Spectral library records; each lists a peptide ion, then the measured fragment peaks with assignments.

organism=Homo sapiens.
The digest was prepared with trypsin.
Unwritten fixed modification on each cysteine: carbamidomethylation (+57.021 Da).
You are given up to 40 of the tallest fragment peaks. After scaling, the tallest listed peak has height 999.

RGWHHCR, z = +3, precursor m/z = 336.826
{117.724, 46}; {166.519, 47}
{222.098, 323}; {234.098, 153}
{243.096, 47}; {243.155, 76}
{253.913, 62}; {255.133, 92}
{255.907, 52}; {270.097, 47}
{271.147, 78}; {288.174, 47}
{298.091, 61}; {300.872, 73}
{301.093, 92}; {318.120, 184} [y2-NH3]
{323.666, 113}; {335.147, 814} [y2]
{338.552, 46}; {372.212, 554} [a3]
{381.160, 67}; {381.195, 56}
{382.195, 66} [b3-H2O]; {400.209, 191} [b3]
{426.690, 72} [y6²⁺]; {455.178, 156} [y3-NH3]
{472.205, 999} [y3]; {474.232, 47}
{475.209, 51}; {479.227, 47}
{492.237, 98}; {496.227, 52}
{509.263, 409}; {510.274, 140}
{518.251, 50}; {520.241, 49} [b4-NH3]
{537.264, 328} [b4]; {552.282, 46}
{570.298, 56}; {609.265, 98} [y4]
Reliability: 98%